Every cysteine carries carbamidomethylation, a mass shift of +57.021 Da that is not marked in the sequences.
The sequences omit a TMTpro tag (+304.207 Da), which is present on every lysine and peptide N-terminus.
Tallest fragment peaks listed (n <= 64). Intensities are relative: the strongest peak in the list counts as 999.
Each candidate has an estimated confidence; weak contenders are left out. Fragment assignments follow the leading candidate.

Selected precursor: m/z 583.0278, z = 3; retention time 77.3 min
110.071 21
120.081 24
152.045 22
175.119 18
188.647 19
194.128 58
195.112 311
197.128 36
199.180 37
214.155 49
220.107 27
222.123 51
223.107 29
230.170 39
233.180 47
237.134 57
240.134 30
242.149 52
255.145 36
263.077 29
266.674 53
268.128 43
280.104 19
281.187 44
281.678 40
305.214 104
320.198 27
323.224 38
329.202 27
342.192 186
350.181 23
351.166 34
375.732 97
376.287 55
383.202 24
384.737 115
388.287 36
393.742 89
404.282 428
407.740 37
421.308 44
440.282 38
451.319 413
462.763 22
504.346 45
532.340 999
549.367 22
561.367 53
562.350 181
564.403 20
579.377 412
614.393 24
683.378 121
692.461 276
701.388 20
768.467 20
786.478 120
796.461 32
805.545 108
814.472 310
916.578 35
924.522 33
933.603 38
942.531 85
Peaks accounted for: tag ion = 305.214, y1 = 451.319, y2 = 564.403, y3 = 692.461, a5 = 786.478, b5-H2O = 796.461, y4 = 805.545, b5 = 814.472, y5-NH3 = 916.578, b6-H2O = 924.522, y5 = 933.603, b6 = 942.531
Assignment: LPQNGQLQLK, 0.99
Theoretical neutral mass: 1746.0649 Da; Protein match: FRAS1-related extracellular matrix protein 1 (FREM1, Q5H8C1)

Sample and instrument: Taxonomy: Homo sapiens. The peptides come from proteins digested with trypsin. Acquired on Orbitrap Exploris 480 with HCD.